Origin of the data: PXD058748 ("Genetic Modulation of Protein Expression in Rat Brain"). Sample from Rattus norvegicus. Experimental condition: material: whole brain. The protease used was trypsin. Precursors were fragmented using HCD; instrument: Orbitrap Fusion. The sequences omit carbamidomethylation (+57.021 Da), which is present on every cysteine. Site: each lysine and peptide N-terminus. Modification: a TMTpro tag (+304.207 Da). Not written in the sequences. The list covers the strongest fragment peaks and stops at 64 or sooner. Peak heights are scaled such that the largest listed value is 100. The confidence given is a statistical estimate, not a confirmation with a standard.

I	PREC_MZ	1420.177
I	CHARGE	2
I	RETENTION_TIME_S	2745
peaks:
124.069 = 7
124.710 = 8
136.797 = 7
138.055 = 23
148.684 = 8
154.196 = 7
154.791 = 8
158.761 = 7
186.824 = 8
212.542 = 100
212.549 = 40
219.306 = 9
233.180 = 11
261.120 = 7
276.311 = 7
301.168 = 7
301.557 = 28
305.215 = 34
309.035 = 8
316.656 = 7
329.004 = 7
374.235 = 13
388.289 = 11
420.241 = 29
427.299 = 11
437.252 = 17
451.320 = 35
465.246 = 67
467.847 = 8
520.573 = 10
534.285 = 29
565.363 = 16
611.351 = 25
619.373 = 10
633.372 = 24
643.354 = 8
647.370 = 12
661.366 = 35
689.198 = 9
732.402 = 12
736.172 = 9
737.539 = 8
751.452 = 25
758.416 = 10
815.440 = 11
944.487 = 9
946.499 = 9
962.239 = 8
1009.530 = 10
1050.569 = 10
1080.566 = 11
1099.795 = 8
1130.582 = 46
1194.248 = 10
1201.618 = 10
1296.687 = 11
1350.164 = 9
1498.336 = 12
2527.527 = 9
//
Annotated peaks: y1 +K (451.320), y2 +C (611.351), y3 +F (758.416), y5 +ST (946.499), y7 +PS (1130.582), y8 +A (1201.618), b1 +C (465.246), b3 +PV (661.366), b4 +A (732.402), b3-H2O (643.354), b5-CH4SO (815.440), b6-CH4SO (944.487), a1 (437.252), a3 (633.372), cleaved tag (305.215)
Top candidate: CPVAM(+15.99)EEADDTVAPSSTFCK
Assignment confidence: 90%
Explained intensity: 36%; Cleavages seen: 9 of 19; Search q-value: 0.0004; Protein match: Beta-arrestin-1 (Arrb1, P29066); Organism: Rattus norvegicus